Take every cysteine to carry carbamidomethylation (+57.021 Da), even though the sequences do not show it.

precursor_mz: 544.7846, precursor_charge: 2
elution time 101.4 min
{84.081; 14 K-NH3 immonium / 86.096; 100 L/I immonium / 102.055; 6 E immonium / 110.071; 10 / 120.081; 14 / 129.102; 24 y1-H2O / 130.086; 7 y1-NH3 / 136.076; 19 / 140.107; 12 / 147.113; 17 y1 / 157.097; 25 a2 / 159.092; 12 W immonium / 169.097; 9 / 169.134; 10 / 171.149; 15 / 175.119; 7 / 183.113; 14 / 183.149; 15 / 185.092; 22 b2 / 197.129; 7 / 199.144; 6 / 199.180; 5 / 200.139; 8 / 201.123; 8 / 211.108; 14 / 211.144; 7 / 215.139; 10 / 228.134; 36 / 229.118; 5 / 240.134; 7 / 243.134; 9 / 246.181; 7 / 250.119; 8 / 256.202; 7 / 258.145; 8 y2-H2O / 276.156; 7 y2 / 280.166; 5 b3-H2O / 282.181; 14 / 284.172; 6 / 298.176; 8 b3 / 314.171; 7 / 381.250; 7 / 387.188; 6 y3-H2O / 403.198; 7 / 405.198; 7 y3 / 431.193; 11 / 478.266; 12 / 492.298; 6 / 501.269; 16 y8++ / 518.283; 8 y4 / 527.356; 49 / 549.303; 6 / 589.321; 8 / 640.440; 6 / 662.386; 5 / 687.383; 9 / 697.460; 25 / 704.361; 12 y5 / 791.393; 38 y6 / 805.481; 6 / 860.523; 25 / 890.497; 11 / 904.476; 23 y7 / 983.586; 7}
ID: SPLSWIEEK
Chance of being right: 0.99
Modifications: none; Elemental formula: C50H77N11O16; Monoisotopic mass: 1087.5550 Da; Matched intensity: 42%; Backbone bonds with an ion: 8 of 8; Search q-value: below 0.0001; Stretches of unproven order: none
Looks chimeric with: LNYGIPAIVK/2 at m/z 544.33, with 228.134 b2 | 246.181 y2 | 527.356 y5 | 640.440 y6 | 697.460 y7 | 860.523 y8

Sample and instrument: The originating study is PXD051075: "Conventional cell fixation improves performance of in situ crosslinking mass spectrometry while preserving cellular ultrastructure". The study covers Escherichia coli and Homo sapiens. Sample conditions: strain: A549; material: cells; treatment: no fixation; dose: 1 mM labeling reagent; time: 30 min labeling; medium: Ham's F-12K with 10% FBS. The peptides come from proteins digested with trypsin. Instrument used: Orbitrap Eclipse. Fragmentation used: HCD.